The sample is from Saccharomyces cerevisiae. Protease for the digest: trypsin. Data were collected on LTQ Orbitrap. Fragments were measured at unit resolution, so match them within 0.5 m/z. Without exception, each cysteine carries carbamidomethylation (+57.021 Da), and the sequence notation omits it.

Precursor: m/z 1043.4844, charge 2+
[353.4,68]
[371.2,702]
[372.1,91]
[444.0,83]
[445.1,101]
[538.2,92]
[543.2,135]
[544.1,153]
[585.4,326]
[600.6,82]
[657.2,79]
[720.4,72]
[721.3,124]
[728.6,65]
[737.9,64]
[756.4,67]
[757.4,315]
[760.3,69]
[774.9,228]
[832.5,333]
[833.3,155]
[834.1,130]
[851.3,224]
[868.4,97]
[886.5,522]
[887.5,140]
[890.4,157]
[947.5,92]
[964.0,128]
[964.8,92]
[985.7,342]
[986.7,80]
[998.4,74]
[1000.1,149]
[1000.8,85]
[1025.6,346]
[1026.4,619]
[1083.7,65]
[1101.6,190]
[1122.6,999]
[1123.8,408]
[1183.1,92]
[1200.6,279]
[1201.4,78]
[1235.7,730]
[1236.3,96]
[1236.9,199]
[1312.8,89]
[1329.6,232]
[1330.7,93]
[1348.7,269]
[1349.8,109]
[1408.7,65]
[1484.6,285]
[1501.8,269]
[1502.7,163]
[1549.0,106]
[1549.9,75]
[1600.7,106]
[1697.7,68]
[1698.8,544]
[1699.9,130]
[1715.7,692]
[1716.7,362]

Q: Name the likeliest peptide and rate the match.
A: CFDDAEIIHVEGDVDPVR (prob. 99%)

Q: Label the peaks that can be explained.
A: 1122.6 is y10, 1235.7 is y11, 371.2 is y3, 1715.7 is b15, 886.5 is y8, 1123.8 is y10 isotope, 1716.7 is b15 isotope, 985.7 is y9, 832.5 is y15++, 585.4 is y5, 757.4 is y7, 1200.6 is b10, 1348.7 is y12, 1501.8 is b13, 1329.6 is b11, 774.9 is y14++, 851.3 is b7, 1101.6 is b9, 1502.7 is b13 isotope, 887.5 is y8 isotope, 721.3 is b6-NH3, 1349.8 is y12 isotope, 1600.7 is b14, 1549.0 is y14, 868.4 is y8-H2O, 1330.7 is b11 isotope, 947.5 is b8-NH3 or b17-H2O++, 538.2 is b4, 372.1 is y3 isotope, 986.7 is y9 isotope, 1201.4 is b10 isotope, 1549.9 is y14 isotope, 720.4 is b6-H2O, 1697.7 is b15-H2O, 353.4 is y3-H2O, 1083.7 is b9-H2O

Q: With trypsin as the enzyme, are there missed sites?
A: Zero.

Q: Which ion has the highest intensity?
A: The m/z 1122.6 peak is y10, meaning the last 10 residues (HVEGDVDPVR), charge 1+.

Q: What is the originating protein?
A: Obg-like ATPase 1 (OLA1, P38219), residues 126 to 143.

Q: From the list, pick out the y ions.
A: y3, y5, y7, y8, y9, y10, y11, y12, y14 and y15.